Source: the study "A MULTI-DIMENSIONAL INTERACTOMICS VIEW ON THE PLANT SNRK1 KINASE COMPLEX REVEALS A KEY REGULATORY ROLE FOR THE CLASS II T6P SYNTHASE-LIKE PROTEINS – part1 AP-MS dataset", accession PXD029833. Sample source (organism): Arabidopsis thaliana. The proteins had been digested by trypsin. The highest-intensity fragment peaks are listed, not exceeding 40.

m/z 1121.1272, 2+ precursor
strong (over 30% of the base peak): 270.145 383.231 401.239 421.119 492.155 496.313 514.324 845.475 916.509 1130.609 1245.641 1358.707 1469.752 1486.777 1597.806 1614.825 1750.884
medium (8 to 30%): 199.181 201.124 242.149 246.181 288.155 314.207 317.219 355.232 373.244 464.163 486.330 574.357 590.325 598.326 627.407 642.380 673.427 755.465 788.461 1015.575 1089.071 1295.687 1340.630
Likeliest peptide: LSSIILQQLDDVAGDVSGLAVK, confident
Modifications: none
Calculated monoisotopic mass: 2240.2264 Da
Matched intensity: 77%
Bonds covered: 17 of 21
Order taken from the database: L1-S2, S17-L19, V21-K22
What each peak is: b_2 at 201.124 | internal-LQ at 242.149 | y_2 at 246.181 | b_3-H2O at 270.145 | b_3 at 288.155 | internal-SII at 314.207 | y_3 at 317.219 | internal-ILQ at 355.232 | a_4 at 373.244 | b_4-H2O at 383.231 | b_4 at 401.239 | a_5 at 486.330 | b_5-H2O at 496.313 | b_5 at 514.324 | y_6 at 574.357 | b_6 at 627.407 | y_7 at 673.427 | b_7 at 755.465 | y_8 at 788.461 | y_9 at 845.475 | y_10 at 916.509 | y_11 at 1015.575 | y_12 at 1130.609 | y_13 at 1245.641 | y_14 at 1358.707 | y_15-NH3 at 1469.752 | y_15 at 1486.777 | y_16-NH3 at 1597.806 | y_16 at 1614.825